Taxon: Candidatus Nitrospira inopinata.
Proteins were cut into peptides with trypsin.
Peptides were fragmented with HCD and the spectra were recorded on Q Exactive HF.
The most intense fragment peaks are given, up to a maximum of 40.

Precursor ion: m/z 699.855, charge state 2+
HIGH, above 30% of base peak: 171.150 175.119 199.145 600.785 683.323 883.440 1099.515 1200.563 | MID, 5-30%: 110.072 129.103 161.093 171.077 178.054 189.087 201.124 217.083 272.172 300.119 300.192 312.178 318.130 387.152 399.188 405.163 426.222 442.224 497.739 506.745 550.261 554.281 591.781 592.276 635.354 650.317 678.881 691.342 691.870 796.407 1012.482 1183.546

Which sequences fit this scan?
VVTSESIEQNHR
Certainty: firm, 99%

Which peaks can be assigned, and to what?
171.150 (a2), 1200.563 (y10), 883.440 (y7), 199.145 (b2), 683.323 (y5), 1099.515 (y9), 600.785 (y10^2), 175.119 (y1), 1012.482 (y8), 796.407 (y6), 554.281 (y4), 550.261 (y9^2), 300.119 (int. TSE-H2O), 171.077 (int. TS-H2O), 506.745 (y8^2), 426.222 (y3), 300.192 (b3), 189.087 (int. TS), 592.276 (y10-NH3^2), 1183.546 (y10-NH3), 591.781 (y10-H2O^2), 110.072 (imm. H), 497.739 (y8-H2O^2), 442.224 (y7^2), 312.178 (y2), 201.124 (int. VT), 217.083 (int. SE), 650.317 (y11^2), 161.093 (int. TS-CO), 691.342 (prec-NH3^2), 405.163 (int. TSES), 318.130 (int. TSE)

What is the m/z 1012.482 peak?
At m/z 1012.482 the ion is y8, which denotes the last 8 residues (ESIEQNHR), charge 1+.